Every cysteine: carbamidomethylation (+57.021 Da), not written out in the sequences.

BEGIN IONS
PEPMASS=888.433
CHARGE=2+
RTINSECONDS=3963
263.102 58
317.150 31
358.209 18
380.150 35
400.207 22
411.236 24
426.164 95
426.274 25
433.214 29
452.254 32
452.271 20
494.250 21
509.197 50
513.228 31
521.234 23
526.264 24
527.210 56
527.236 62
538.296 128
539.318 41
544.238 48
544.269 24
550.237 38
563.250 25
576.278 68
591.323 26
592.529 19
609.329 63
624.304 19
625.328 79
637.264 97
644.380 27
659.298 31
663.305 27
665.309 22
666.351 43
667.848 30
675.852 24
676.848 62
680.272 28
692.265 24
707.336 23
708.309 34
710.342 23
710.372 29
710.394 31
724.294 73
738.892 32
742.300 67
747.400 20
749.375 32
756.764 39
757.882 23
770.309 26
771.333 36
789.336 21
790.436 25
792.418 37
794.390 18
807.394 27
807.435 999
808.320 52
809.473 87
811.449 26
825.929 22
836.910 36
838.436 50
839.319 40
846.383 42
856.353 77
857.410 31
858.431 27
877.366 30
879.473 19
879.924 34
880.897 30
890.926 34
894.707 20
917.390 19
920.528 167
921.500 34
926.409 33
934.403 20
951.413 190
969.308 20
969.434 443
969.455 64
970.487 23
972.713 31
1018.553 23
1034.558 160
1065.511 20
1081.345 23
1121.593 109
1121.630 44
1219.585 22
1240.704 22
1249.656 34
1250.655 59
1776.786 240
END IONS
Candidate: DFYTQSNIPTASYLR
Match confidence: very high, 99%
Monoisotopic mass: 1774.8526 Da; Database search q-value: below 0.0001; Taxon: Flavobacterium johnsoniae; Measured neutral mass: 1774.851 Da; Order not shown by the fragments: D1-F2, P9-T10, S12-R15
Identified fragments: 263.102 (b2+), 426.164 (b3+), 452.254 (y8-NH3++), 509.197 (b4-H2O+), 527.210 (b4+), 538.296 (y4+), 591.323 (y5-H2O+), 609.329 (y5+), 625.328 (y11++), 637.264 (b5-H2O+), 675.852 (y12++), 724.294 (b6-H2O+), 742.300 (b6+), 807.435 (y7+), 839.319 (b7-NH3+), 856.353 (b7+), 879.924 (precursor-NH3++), 920.528 (y8+), 951.413 (b8-H2O+), 969.434 (b8+), 1034.558 (y9+), 1121.593 (y10+), 1249.656 (y11+)

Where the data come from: Sample origin: Flavobacterium johnsoniae. Recorded for this sample: medium: CYE medium. The digesting enzyme was trypsin. The mass spectrometer used for acquisition was timsTOF Pro.